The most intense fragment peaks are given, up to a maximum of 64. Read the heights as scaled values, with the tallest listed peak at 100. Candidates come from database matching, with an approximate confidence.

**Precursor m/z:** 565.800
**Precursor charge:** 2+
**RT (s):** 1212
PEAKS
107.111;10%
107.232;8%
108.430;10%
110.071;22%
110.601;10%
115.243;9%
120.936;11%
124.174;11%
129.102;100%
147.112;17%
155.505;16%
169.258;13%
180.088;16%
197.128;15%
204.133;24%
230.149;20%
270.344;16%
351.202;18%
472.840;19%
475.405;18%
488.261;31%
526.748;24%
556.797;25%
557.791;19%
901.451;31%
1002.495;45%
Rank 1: KTNEAVHFGK (prob. 99%)
PTMs: none; Formula: C50H79N15O15; Backbone bonds with an ion: 6 of 9; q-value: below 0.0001; Source protein: Candidate alpha glycosidase Glycoside hydrolase family 13 (Fjoh_1399, A5FK36); Taxon: Flavobacterium johnsoniae; Order taken from the database: N3-V6
Ion assignments:
mz,ion
147.11,y1
204.13,y2
351.20,y3
488.26,y4
901.45,y8
1002.50,y9
230.15,b2
129.10,y1-H2O
556.80,precursor-H2O(2+)
110.07,Imm-H

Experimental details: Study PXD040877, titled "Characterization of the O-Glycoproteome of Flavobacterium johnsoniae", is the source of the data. Taxon: Flavobacterium johnsoniae UW101. Proteins were subjected to digestion with trypsin. Tandem mass spectra were obtained on Orbitrap Fusion Lumos.